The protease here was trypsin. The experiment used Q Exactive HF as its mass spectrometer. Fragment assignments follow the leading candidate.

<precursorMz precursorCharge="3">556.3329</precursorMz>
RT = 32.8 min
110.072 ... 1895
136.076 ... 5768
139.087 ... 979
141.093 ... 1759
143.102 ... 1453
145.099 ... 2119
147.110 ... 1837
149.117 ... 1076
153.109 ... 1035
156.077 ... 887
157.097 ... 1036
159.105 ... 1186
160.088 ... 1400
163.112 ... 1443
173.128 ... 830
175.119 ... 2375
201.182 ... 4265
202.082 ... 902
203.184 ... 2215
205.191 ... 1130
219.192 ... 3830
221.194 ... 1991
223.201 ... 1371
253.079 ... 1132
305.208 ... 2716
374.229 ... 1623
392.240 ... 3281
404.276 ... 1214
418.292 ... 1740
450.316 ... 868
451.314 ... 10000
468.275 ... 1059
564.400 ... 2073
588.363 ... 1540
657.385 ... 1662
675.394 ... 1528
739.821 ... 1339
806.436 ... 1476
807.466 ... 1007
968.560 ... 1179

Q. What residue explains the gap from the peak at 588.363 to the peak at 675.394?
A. The observed gap, 87.031, agrees with the residue mass of serine (S), 87.032.

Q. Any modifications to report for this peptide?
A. Yes. What should be reported: an iTRAQ 8-plex tag on the N-terminus and an iTRAQ 8-plex tag on K10.

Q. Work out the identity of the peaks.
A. 451.314 is y1, 564.400 is y2, 392.240 is b1, 588.363 is b3, 675.394 is b4, 657.385 is b4-H2O, 305.208 is tag ion

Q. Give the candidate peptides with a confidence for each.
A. [iTRAQ8plex]-SPVSLNSNIK[iTRAQ8plex]
Confidence: 99%
Next best: none found